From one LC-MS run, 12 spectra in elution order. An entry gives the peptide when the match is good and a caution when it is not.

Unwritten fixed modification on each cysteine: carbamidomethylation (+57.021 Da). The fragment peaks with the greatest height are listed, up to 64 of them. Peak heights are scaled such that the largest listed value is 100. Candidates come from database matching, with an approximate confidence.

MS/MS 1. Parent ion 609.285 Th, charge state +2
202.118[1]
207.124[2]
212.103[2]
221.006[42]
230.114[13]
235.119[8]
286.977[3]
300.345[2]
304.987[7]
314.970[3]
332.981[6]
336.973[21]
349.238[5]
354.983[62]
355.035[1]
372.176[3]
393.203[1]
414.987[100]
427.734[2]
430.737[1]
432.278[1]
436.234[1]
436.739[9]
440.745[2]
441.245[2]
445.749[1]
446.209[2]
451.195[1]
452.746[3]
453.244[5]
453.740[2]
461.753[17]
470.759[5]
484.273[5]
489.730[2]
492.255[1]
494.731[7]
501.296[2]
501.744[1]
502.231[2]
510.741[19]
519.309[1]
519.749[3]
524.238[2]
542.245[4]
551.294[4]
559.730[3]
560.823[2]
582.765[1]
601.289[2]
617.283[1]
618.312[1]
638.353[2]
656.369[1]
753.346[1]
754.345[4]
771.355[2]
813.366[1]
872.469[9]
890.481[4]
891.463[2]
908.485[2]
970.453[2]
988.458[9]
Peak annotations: {"y3": 349.238, "y5": 617.283, "y6": 754.345, "y7++": 446.209, "y8": 988.458, "y8++": 494.731, "b2": 230.114, "b5": 601.289, "y4-H3PO4": 432.278, "y5-H3PO4": 519.309, "y6-H3PO4": 656.369, "y8-H3PO4": 890.481, "y8-H2O": 970.453, "y8-H3PO4++": 445.749, "b2-H2O": 212.103, "b7-H3PO4": 771.355, "a2": 202.118}
Best match: TQPHHST(+79.97)PTK(+4.03) (55%) / TQPHHS(+79.97)TPTK(+4.03) (30%) / other (15%)
These differ only in where the modification sits.

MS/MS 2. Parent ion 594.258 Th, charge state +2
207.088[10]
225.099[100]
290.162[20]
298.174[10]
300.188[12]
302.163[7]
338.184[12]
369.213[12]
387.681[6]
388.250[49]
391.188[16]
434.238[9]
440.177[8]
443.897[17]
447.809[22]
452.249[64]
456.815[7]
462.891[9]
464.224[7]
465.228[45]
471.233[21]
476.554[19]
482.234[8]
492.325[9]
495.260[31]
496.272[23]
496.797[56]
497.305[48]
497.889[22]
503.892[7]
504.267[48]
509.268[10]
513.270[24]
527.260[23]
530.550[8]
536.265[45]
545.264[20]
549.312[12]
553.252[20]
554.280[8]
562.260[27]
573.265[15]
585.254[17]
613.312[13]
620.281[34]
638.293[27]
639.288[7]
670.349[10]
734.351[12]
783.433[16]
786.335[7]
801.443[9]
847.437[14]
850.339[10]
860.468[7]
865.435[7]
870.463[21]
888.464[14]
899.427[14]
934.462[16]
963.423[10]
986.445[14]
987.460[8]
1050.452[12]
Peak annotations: {"y2": 298.174, "y4": 452.249, "y8": 850.339, "y9": 963.423, "y10": 1050.452, "b2": 225.099, "b3": 338.184, "b5": 482.234, "y4-CH4SO": 388.250, "y4-H2O": 434.238, "y8-CH4SO": 786.335, "y9-H3PO4": 865.435, "b2-H2O": 207.088, "b5-H2O": 464.224, "b7-H3PO4": 638.293, "prec-H3PO4++": 545.264, "prec-CH4SO++": 562.260, "prec-H2O++": 585.254}
Best match: HSLSGSS(+79.97)PGM(+15.99)K(+4.03) (70%) / HSLSGS(+79.97)SPGM(+15.99)K(+4.03) (25%) / HSLS(+79.97)GSSPGM(+15.99)K(+4.03) (5%)
These differ only in where the modification sits.

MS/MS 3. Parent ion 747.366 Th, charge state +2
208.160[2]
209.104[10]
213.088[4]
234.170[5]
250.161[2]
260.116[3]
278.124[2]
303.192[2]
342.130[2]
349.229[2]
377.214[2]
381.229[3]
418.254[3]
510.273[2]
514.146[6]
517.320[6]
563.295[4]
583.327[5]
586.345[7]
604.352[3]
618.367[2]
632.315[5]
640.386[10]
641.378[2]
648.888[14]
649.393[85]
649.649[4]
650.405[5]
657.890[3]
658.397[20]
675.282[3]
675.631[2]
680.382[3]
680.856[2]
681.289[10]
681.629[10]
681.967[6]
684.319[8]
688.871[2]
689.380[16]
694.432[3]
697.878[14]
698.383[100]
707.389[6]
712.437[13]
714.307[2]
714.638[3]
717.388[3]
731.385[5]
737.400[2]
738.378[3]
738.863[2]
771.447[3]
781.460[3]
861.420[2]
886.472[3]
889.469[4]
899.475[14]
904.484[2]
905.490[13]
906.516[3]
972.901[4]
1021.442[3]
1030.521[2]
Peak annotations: {"y2": 208.160, "y7": 712.437, "b2": 250.161, "b3": 349.229, "y7-H2O": 694.432, "y8-H3PO4": 781.460, "y8-H2O": 861.420, "b4-H3PO4": 418.254, "b5-H3PO4": 517.320, "b6-H3PO4": 684.319, "prec-H3PO4++": 698.383, "prec-NH3++": 738.863}
Best match: SR(+6.02)VS(+79.97)VS(+79.97)PGR(+6.02)TSGK(+4.03) (75%) / other (25%)

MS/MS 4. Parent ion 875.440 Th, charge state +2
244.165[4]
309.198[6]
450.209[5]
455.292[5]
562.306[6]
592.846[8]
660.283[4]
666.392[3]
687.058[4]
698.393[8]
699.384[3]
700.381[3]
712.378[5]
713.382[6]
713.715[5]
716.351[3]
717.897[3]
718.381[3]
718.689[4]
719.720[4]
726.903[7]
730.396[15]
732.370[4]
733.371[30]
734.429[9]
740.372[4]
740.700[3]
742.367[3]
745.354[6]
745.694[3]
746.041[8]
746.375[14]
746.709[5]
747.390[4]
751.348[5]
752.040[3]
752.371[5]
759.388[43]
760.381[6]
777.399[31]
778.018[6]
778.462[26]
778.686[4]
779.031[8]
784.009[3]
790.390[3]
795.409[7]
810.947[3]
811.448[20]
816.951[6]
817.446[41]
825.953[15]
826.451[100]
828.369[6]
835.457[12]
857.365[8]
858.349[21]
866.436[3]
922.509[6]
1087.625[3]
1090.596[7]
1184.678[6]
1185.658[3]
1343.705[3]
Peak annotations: {"y2": 309.198, "y5": 660.283, "y7": 828.369, "y14++": 747.390, "b10": 790.390, "b11": 922.509, "b13": 1090.596, "y5-H3PO4": 562.306, "y7-H3PO4": 730.396, "y10-H3PO4": 1087.625, "y11-H3PO4": 1184.678, "y11-H3PO4++": 592.846, "y14-H3PO4++": 698.393, "y15-H3PO4++": 726.903, "b7-H2O": 450.209, "b16-H3PO4": 1343.705, "prec-H3PO4++": 826.451, "prec-H2O++": 866.436, "PPQK(+4.03) internal": 455.292}
Best match: AGAGPGGPPQK(+4.03)PAPSS(+79.97)QR(+6.02) (55%) / AGAGPGGPPQK(+4.03)PAPS(+79.97)SQR(+6.02) (30%)
These differ only in where the modification sits.

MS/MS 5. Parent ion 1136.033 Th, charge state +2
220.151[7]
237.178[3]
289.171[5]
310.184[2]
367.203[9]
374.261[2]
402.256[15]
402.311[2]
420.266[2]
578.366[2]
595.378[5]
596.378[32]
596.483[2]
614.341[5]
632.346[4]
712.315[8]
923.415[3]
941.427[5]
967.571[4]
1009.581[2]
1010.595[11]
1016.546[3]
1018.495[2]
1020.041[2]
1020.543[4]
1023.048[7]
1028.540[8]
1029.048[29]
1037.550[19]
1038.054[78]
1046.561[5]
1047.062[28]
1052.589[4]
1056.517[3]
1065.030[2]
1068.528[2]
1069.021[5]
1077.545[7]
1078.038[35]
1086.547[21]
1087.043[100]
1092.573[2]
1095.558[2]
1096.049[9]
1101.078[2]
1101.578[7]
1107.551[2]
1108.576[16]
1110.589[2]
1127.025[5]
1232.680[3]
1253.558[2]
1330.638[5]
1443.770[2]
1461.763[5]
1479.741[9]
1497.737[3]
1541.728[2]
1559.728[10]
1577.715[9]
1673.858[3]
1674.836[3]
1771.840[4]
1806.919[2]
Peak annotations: {"y2": 310.184, "y3": 367.203, "y5": 596.378, "y9": 1018.495, "y12": 1330.638, "y14": 1559.728, "y16": 1771.840, "b2": 220.151, "b6": 712.315, "b8": 941.427, "b11": 1253.558, "y5-H2O": 578.366, "y12-H3PO4": 1232.680, "y14-H3PO4": 1461.763, "y14-H2O": 1541.728, "y16-H3PO4": 1673.858, "b3-H3PO4": 289.171, "b4-H3PO4": 402.256, "b6-H3PO4": 614.341, "b8-H2O": 923.415, "b15-H3PO4": 1577.715, "prec-H3PO4++": 1087.043, "prec-H2O++": 1127.025}
Best match: R(+6.02)GS(+79.97)LPDTQPSQGPST(+79.97)PK(+4.03)GER(+6.02) (80%) / R(+6.02)GS(+79.97)LPDTQPSQGPS(+79.97)TPK(+4.03)GER(+6.02) (10%)
These differ only in where the modification sits.

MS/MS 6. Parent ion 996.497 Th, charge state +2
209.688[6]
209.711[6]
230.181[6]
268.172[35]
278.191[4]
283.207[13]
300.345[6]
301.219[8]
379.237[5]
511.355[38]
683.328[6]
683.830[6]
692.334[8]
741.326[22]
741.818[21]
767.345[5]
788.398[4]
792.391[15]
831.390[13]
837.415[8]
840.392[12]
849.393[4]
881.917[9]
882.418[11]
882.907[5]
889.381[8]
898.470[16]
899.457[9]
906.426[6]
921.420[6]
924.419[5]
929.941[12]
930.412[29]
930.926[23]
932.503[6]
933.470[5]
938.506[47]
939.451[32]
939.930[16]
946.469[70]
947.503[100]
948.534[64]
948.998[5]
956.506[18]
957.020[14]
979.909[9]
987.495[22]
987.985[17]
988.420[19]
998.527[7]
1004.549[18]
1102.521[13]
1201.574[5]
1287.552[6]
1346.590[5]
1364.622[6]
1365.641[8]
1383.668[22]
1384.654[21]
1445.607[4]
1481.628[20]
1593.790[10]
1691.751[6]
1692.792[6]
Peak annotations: {"y2": 268.172, "y7": 792.391, "y9": 946.469, "y12": 1287.552, "y14": 1481.628, "y14++": 741.326, "y16": 1691.751, "y17++": 881.917, "b2": 230.181, "b3": 301.219, "b5": 511.355, "b18++": 906.426, "y8-H2O": 831.390, "y11-H3PO4": 1102.521, "y14-H3PO4": 1383.668, "y14-H3PO4++": 692.334, "y16-H3PO4": 1593.790, "y18-H2O++": 921.420, "b3-H2O": 283.207, "b10-H3PO4": 948.534, "prec-H3PO4++": 947.503, "prec-H2O++": 987.495, "prec-NH3++": 987.985, "PAPL internal": 379.237, "y17++ isotope": 882.418}
Best match: K(+4.03)PAPLPPSSS(+79.97)PGPPSQDSR(+6.02) (80%) / K(+4.03)PAPLPPSS(+79.97)SPGPPSQDSR(+6.02) (5%) / other (15%)
These differ only in where the modification sits.

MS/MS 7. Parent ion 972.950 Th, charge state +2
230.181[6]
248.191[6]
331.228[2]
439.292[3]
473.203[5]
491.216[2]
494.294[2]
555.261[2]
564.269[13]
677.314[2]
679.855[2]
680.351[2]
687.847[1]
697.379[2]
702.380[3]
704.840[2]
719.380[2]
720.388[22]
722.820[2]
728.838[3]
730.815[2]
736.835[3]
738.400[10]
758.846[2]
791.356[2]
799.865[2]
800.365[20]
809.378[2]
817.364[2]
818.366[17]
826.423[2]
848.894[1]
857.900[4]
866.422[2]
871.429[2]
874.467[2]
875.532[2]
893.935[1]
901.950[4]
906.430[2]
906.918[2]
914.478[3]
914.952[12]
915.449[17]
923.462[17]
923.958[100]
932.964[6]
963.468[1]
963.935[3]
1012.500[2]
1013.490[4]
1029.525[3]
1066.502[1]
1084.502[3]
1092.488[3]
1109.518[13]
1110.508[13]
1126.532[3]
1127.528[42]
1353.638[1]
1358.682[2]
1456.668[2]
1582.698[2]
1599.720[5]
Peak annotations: {"y2": 248.191, "y6": 818.366, "b3": 439.292, "b5": 697.379, "b6": 826.423, "b7": 1012.500, "b8": 1127.528, "b8++": 564.269, "b10++": 677.314, "b11++": 758.846, "y2-H2O": 230.181, "y3-H3PO4": 331.228, "y4-H3PO4": 494.294, "y6-H3PO4": 720.388, "b5-NH3": 680.351, "b8-H2O": 1109.518, "b8-NH3": 1110.508, "b8-H2O++": 555.261, "b12-H3PO4": 1599.720, "b13-H3PO4++": 848.894, "prec-H3PO4++": 923.958, "prec-H2O++": 963.935}
Best match: R(+6.02)NR(+6.02)EEEWDPEYT(+79.97)PK(+4.03) (99%)
Order taken from the database: R1-R3, P9-E10, P13-K14

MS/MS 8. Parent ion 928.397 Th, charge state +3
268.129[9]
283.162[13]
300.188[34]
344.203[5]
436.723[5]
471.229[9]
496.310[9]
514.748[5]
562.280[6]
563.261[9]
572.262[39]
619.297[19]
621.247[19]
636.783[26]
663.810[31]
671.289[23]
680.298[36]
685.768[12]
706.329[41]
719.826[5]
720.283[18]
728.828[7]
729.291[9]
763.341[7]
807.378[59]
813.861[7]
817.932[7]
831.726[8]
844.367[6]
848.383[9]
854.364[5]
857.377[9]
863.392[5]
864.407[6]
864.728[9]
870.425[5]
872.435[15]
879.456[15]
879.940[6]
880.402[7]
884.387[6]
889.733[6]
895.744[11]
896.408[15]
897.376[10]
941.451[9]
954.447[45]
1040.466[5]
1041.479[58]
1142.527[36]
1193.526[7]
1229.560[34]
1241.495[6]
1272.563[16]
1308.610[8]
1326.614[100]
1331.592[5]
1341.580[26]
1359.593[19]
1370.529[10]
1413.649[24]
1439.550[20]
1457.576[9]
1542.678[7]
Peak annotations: {"y2": 344.203, "y4": 562.280, "y5": 619.297, "y6": 706.329, "y7": 807.378, "y8": 954.447, "y9": 1041.479, "y10": 1142.527, "y11": 1229.560, "y12": 1326.614, "y12++": 663.810, "y13": 1413.649, "y14": 1542.678, "b2": 300.188, "b4": 496.310, "b8": 872.435, "b8++": 436.723, "b11": 1241.495, "b11++": 621.247, "b12": 1370.529, "b12++": 685.768, "b13": 1457.576, "b13++": 729.291, "y10-NH3++": 563.261, "y12-H2O": 1308.610, "y14-NH3++": 763.341, "b2-NH3": 283.162, "b9-H3PO4": 941.451, "b9-H3PO4++": 471.229, "b10-H3PO4++": 514.748, "b11-H3PO4++": 572.262, "b12-H3PO4": 1272.563, "b12-H3PO4++": 636.783, "b13-H3PO4": 1359.593, "b13-H2O": 1439.550, "b13-H3PO4++": 680.298, "b13-H2O++": 720.283, "b14-H3PO4++": 728.828, "prec-H3PO4+++": 895.744}
Best match: HR(+6.02)PVSSSDS(+79.97)SDESPSTSFTSGSMYR(+6.02) (85%) / HR(+6.02)PVSSSDSS(+79.97)DESPSTSFTSGSMYR(+6.02) (10%)
These differ only in where the modification sits.
Order taken from the database: H1-R2, P3-V4, S5-D8, S9-D11, S22-M23, Y24-R25

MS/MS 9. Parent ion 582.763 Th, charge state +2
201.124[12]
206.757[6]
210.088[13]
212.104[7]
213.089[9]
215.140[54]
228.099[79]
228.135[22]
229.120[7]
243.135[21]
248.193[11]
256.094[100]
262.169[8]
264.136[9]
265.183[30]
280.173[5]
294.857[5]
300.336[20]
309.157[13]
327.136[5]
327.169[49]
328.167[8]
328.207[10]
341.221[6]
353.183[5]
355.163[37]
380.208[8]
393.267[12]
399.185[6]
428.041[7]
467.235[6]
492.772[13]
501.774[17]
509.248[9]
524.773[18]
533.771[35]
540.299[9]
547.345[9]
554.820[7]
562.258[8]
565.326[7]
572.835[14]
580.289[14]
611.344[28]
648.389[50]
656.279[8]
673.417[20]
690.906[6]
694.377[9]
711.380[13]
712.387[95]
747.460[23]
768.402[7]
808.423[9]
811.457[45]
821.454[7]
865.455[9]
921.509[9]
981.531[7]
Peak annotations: {"y3": 393.267, "y4": 540.299, "y5": 611.344, "y6": 712.387, "y7": 811.457, "y2-H2O": 262.169, "y5-CH4SO": 547.345, "y6-CH4SO": 648.389, "y6-H2O": 694.377, "y7-CH4SO": 747.460, "b3-H3PO4": 256.094, "b4-H3PO4": 355.163, "prec-H3PO4++": 533.771}
Best match: GS(+79.97)EVTAM(+15.99)LEK(+4.03) (99%)
Order taken from the database: G1-E3, L8-K10

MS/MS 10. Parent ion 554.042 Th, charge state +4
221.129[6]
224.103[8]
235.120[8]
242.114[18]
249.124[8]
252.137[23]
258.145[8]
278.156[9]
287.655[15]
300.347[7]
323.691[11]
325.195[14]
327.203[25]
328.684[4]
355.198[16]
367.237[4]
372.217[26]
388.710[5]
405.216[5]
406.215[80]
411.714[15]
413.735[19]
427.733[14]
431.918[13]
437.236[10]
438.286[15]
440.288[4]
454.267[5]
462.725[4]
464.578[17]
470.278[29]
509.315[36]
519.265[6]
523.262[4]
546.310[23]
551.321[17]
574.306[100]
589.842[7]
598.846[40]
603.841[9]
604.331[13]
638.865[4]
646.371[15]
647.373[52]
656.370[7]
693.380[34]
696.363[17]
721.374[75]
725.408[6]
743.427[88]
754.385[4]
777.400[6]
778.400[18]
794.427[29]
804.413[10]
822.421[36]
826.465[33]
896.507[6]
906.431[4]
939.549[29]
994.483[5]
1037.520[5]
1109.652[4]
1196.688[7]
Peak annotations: {"y3": 325.195, "y5": 509.315, "y6": 646.371, "y6++": 323.691, "y7": 743.427, "y7++": 372.217, "y8++": 462.725, "y9": 1037.520, "y9++": 519.265, "y13++": 696.363, "y13+++": 464.578, "b2": 278.156, "b3": 406.215, "b4++": 252.137, "b5": 574.306, "b5++": 287.655, "b6": 721.374, "b7": 822.421, "b7++": 411.714, "y8-H3PO4": 826.465, "y8-H2O": 906.431, "y8-H3PO4++": 413.735, "y9-H3PO4": 939.549, "y9-H3PO4++": 470.278, "y11-H3PO4": 1109.652, "y12-H3PO4": 1196.688, "y12-H3PO4++": 598.846, "y13-H3PO4++": 647.373, "b7-H2O": 804.413, "b10-H2O++": 523.262, "a5": 546.310, "a6": 693.380, "a7": 794.427, "FT-CO internal": 221.129, "PSG-H2O internal": 224.103, "PH internal": 235.120, "PSG internal": 242.114, "FT internal": 249.124, "SGI internal": 258.145, "PSGI internal": 355.198}
Best match: R(+6.02)DQPAFTPSGILT(+79.97)PHALGSR(+6.02) (90%)
Order taken from the database: R1-D2, P8-I11, A16-L17, G18-R20

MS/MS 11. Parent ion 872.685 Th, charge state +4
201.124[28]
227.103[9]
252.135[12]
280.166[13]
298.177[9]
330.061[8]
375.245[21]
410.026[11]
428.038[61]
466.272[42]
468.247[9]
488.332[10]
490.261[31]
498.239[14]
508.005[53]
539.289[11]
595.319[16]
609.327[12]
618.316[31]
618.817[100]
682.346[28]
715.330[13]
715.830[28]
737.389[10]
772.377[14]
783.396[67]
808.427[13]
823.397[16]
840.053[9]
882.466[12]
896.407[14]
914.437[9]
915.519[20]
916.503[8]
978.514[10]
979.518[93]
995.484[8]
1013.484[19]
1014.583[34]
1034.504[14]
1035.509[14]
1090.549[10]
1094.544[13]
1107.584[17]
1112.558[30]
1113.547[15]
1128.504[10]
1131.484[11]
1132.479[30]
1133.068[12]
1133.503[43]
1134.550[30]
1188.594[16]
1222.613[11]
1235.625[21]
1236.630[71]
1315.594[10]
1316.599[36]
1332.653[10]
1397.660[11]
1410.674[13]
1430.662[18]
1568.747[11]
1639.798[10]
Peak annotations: {"y4": 466.272, "y5": 595.319, "y6": 682.346, "y7": 783.396, "y8": 882.466, "y9": 979.518, "y9++": 490.261, "y10": 1107.584, "y11": 1222.613, "y13": 1410.674, "y15": 1568.747, "y16": 1639.798, "y23++": 1188.594, "b9": 1013.484, "b10": 1112.558, "y10-NH3": 1090.549, "b8-H2O": 896.407, "b9-H3PO4": 915.519, "b9-H2O": 995.484, "b9-H2O++": 498.239, "b10-H3PO4": 1014.583, "b10-H2O": 1094.544, "VPT-H2O internal": 280.166, "VPT internal": 298.177, "PELQ internal": 468.247, "PTAPEL internal": 609.327}
Best match: SSVK(+4.03)T(+79.97)PETVVPTAPELQASASTDQPVTSEPTSR(+6.02) (55%) / SS(+79.97)VK(+4.03)TPETVVPTAPELQASASTDQPVTSEPTSR(+6.02) (20%) / S(+79.97)SVK(+4.03)TPETVVPTAPELQASASTDQPVTSEPTSR(+6.02) (15%)
These differ only in where the modification sits.

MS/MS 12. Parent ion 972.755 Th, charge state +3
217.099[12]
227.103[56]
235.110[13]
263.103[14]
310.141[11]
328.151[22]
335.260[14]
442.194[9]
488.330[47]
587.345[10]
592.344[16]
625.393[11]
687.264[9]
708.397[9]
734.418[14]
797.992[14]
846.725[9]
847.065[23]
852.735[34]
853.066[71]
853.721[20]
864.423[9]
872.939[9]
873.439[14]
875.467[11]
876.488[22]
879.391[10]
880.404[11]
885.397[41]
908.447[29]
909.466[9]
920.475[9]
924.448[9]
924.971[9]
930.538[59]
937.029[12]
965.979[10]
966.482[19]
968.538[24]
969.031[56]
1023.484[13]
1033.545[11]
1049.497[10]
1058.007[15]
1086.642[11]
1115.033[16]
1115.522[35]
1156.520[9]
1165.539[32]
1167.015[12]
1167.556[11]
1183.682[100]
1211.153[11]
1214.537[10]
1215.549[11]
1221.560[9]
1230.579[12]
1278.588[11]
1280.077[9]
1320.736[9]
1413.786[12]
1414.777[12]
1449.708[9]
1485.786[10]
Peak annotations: {"y3": 335.260, "y5": 587.345, "y6": 734.418, "y8": 930.538, "y10": 1086.642, "y11": 1183.682, "y11++": 592.344, "y12": 1320.736, "y15++": 872.939, "y17++": 965.979, "y18++": 1023.484, "y21++": 1214.537, "y23+++": 885.397, "b2": 263.103, "y15-NH3++": 864.423, "y19-H3PO4++": 1058.007, "y20-H3PO4++": 1115.033, "y21-H3PO4++": 1165.539, "y23-H3PO4++": 1278.588, "b6-NH3": 687.264, "a2": 235.110, "PET-H2O internal": 310.141, "PET internal": 328.151, "PETN internal": 442.194, "y15++ isotope": 873.439, "y17++ isotope": 966.482}
Best match: FDPETNS(+79.97)DDACTYHPGVPVFHDALK(+4.03) (98%)
Order taken from the database: F1-D2, P3-E4, T5-S7, D9-A10, C11-Y13, G16-V17, P18-V19, H21-D22, A23-K25

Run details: The analysed material came from Homo sapiens. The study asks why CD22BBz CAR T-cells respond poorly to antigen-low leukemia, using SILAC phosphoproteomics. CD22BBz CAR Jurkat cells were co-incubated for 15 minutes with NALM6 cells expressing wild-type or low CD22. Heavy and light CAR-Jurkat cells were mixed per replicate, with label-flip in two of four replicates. The sample: strain: Jurkat (CD22BBz CAR clone) co-incubated with NALM6; material: cells; time: 15 min co-incubation; extract: phosphopeptides (TiO2 and Fe-NTA enrichment); fraction: high pH fraction 11. Digestion: trypsin. Peptides were fragmented with HCD and the spectra were recorded on Q Exactive HF-X.